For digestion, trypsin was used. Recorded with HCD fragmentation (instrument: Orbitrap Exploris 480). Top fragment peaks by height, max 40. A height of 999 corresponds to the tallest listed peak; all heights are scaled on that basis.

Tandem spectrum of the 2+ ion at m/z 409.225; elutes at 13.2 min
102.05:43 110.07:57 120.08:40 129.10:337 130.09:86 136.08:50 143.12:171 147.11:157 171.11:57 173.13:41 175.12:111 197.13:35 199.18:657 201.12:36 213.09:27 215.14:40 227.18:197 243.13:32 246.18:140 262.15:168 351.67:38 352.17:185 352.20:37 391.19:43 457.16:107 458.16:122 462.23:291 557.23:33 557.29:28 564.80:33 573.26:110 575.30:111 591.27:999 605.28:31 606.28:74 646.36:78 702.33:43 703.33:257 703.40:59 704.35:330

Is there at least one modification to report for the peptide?
No reportable modification.

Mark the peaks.
- y1, 175.12
- y2, 262.15
- y3, 391.19
- y4, 462.23
- y5, 591.27
- y6, 704.35
- b2, 227.18
- y5-H2O, 573.26
- a2, 199.18
- int LE-CO, 215.14
- int LE, 243.13
- Imm-E, 102.05

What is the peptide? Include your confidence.
1. LLEAESR (99%)

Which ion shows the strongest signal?
The ion observed at m/z 591.27 is y5. It represents the last 5 residues (EAESR), charge 1+.

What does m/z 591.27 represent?
Ion y5 is the peak at m/z 591.27: the last 5 residues (EAESR), charge 1+.